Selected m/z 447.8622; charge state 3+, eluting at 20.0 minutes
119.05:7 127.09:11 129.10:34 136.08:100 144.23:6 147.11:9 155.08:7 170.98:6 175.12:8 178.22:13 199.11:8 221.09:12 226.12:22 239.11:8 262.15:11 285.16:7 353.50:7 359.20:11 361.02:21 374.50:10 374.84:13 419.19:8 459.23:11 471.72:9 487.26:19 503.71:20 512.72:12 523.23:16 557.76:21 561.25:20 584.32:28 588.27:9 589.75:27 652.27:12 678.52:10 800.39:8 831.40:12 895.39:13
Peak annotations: y1 +R (175.12), y2 +S (262.15), y4 +NM(ox) (523.23), y5 +E (652.27), y7 +DK (895.39), y8^2 +E (512.72), y9^2 +P (561.25), y9^3 (374.50), y10^2 +G (589.75), b2 +YG (221.09), y4-CH4SO (459.23), y5-CH4SO (588.27), y8-H2O^2 (503.71), y10-CH4SO^2 (557.76), internal GP-CO (127.09), internal GP (155.08), immonium Y (136.08), y9^3+i (374.84)
Ranking: {"YGPEDKENM(ox)SR": 0.99}
Elemental formula: C54H84N16O22S; Theoretical neutral mass: 1340.5667 Da; Precursor error: -1.4 ppm; Matched intensity: 57%; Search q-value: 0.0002; Taxon: Homo sapiens; Observed mass: 1340.565 Da; Order not shown by the fragments: D5-K6, N8-M9

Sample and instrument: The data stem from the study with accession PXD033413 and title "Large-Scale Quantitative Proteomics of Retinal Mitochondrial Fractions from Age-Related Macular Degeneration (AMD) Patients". The sample was obtained from Homo sapiens. Sample conditions: material: retinal pigment epithelium, organelle-enriched fraction; clinical group: early AMD (Minnesota Grading System stage 2). The digesting enzyme was trypsin. Measurements were performed with Orbitrap Fusion Lumos as the instrument.